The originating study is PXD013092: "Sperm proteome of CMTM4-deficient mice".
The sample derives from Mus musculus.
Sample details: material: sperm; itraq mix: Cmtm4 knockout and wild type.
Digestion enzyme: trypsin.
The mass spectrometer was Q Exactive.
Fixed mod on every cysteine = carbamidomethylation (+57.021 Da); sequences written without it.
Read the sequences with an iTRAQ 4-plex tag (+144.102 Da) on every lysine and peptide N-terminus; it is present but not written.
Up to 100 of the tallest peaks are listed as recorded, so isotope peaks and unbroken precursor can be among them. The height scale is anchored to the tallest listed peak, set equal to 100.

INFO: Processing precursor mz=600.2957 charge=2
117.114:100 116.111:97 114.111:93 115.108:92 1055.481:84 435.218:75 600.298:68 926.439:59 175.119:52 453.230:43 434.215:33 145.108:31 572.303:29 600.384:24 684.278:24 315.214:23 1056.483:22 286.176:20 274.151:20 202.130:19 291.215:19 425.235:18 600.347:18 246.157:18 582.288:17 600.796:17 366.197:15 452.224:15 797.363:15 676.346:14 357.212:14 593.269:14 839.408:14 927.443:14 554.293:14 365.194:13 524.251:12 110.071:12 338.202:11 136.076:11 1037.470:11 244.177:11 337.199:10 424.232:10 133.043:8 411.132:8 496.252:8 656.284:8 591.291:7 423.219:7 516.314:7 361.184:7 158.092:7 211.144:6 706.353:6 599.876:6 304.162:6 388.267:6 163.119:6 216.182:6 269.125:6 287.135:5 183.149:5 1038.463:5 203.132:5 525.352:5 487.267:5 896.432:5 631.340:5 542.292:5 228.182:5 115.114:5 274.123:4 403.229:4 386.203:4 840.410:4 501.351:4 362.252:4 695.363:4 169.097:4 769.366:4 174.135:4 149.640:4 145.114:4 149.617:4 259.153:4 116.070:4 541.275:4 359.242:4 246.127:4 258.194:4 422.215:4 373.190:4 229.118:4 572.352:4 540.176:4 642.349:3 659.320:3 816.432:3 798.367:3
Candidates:
- ESYCLVER, 99%
Modified residues: only the fixed ones | Elemental formula: C48[13C]3H82N13[15N]O17S | Monoisotopic mass: 1198.5774 Da | Backbone bonds with an ion: 7 of 7 | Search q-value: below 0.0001 | Neutral mass: 1198.577 Da | Order not shown by the fragments: none
Peak labels: 114.111 is reporter; 115.108 is reporter; 115.114 is reporter; 116.111 is reporter; 117.114 is reporter; 133.043 is immonium C(cam); 136.076 is immonium Y; 145.108 is cleaved tag; 158.092 is y1-17; 175.119 is y1; 246.157 is a1; 274.151 is b1; 287.135 is y2-17; 304.162 is y2; 361.184 is b2; 373.190 is internal CLV; 386.203 is y3-17; 403.229 is y3; 411.132 is internal SYC; 496.252 is a3; 516.314 is y4; 524.251 is b3; 591.291 is parent-18(2+); 600.298 is parent(2+); 600.796 is parent(2+) iso1; 656.284 is a4; 659.320 is y5-17; 676.346 is y5; 684.278 is b4; 769.366 is a5; 797.363 is b5; 798.367 is b5 iso1; 839.408 is y6; 840.410 is y6 iso1; 896.432 is b6; 926.439 is y7; 927.443 is y7 iso1